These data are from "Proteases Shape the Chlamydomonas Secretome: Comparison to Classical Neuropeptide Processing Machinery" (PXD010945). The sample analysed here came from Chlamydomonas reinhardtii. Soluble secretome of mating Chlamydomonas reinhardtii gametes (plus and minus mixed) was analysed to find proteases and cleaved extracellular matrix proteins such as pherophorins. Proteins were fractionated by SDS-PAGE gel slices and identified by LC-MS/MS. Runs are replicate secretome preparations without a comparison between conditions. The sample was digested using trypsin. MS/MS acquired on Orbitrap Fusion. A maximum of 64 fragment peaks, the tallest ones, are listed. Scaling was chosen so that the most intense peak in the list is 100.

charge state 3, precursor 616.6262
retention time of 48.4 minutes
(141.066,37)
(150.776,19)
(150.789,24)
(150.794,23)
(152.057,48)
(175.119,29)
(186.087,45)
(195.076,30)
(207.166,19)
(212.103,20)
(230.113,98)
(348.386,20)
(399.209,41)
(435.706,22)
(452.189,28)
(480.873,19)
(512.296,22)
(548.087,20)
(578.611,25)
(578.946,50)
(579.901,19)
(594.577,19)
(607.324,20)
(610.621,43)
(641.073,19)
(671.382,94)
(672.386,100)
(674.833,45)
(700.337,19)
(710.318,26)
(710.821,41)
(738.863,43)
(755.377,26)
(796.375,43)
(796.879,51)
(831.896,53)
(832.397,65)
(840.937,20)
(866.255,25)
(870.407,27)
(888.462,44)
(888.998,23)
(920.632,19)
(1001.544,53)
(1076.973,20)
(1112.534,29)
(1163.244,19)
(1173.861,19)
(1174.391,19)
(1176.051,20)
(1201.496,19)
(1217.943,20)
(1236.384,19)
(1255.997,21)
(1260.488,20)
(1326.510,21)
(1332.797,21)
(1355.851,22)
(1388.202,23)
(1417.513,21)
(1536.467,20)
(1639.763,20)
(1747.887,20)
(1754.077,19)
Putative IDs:
1. GGAADGAHVEIDENLHSR	almost certain
Modifications: none; Chemical formula: C75H118N26O29; Calculated mass: 1846.8558 Da; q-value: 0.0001; Protein match: E1 ubiquitin-activating enzyme (CHLRE_09g386400v5, A8J1C1); Position in protein: 26-43; Precursor neutral mass: 1846.857 Da; Residues the ladder does not order: G6-A7, H8-V9, E10-I11, E13-N14, H16-S17
Annotated peaks: 175.12 -> y1, 186.09 -> b3, 399.21 -> y3, 435.71 -> y7(2+), 512.30 -> y4, 578.61 -> y16(3+), 578.95 -> y16(3+)+i, 610.62 -> p-18(3+), 674.83 -> y11(2+), 738.86 -> y13(2+), 755.38 -> y6, 796.38 -> y14(2+), 796.88 -> y14(2+)+i, 831.90 -> y15(2+), 832.40 -> y15(2+)+i, 870.41 -> y7, 1112.53 -> y9